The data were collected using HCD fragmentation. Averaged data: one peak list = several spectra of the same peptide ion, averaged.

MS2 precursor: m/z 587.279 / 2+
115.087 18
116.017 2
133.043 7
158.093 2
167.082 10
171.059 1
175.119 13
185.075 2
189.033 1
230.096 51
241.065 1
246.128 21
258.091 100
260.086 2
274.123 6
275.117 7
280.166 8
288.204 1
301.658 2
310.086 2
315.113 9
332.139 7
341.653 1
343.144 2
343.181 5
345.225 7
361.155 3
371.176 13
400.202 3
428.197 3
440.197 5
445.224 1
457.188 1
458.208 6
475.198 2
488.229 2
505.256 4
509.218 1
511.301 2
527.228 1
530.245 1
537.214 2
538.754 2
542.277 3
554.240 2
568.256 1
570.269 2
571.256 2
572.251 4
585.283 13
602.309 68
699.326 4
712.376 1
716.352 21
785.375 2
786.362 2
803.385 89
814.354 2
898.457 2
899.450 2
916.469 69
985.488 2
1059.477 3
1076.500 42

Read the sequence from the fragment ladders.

The neutral mass calculated from the precursor m/z 587.279 and charge 2+ is 1172.543 Da.

y series (read from the C-terminus; start 19.018, water plus a proton):
y1 175.119: +156.101 = R
y2 288.204: +113.085 = L/I
y3 345.225: +57.021 = G
y? 505.256: +160.031 = tentatively C + G, order unknown
y? 602.309: +97.053 = P
y? 716.352: +114.043 = N
y? 803.385: +87.033 = S
y? 916.469: +113.084 = L/I
y? 1076.500: +160.031 = tentatively C + G, order unknown
Gap from the last y ion to MH+: 97.05 = P

Take a proton (1.007) as the start and read the b series from the N-terminus:
b2 258.091: +257.084 = tentatively E + Q, order unknown
b3 371.176: +113.085 = L/I
b4 458.208: +87.032 = S
b5 572.251: +114.043 = N

Putting the steps together: P{160.031}LSNP{160.031}GLR. This is not a full sequence. L is written for L/I.

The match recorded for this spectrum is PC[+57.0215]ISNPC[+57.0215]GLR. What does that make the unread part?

The gap of 160.031 is C[+57.0215], calculated 160.031.
The gap of 160.031 is C[+57.0215], calculated 160.031.
Its calculated mass is 1172.543 Da, and the precursor gives 1172.543.

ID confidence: confident, 99%
Interpreted peaks: {"imm(C(cam))": 133.043, "y1-NH3": 158.093, "y1": 175.119, "a2": 230.096, "internal C[+57.0215]I-CO": 246.128, "b2": 258.091, "internal C[+57.0215]I": 274.123, "y2": 288.204, "y5++": 301.658, "internal PC[+57.0215]G": 315.113, "internal C[+57.0215]IS-H2O": 343.144, "a3": 343.181, "y3": 345.225, "internal C[+57.0215]IS": 361.155, "b3": 371.176, "internal PC[+57.0215]GL": 428.197, "b4-H2O": 440.197, "b4": 458.208, "internal C[+57.0215]ISN": 475.198, "y4-NH3": 488.229, "y4": 505.256, "y9-NH3++": 530.245, "y9++": 538.754, "b5-H2O": 554.240, "b5": 572.251, "y5-NH3": 585.283, "y5": 602.309, "y6-NH3": 699.326, "y6": 716.352, "y7-H2O": 785.375, "y7-NH3": 786.362, "y7": 803.385, "y8-H2O": 898.457, "y8-NH3": 899.450, "y8": 916.469, "y9-NH3": 1059.477, "y9": 1076.500}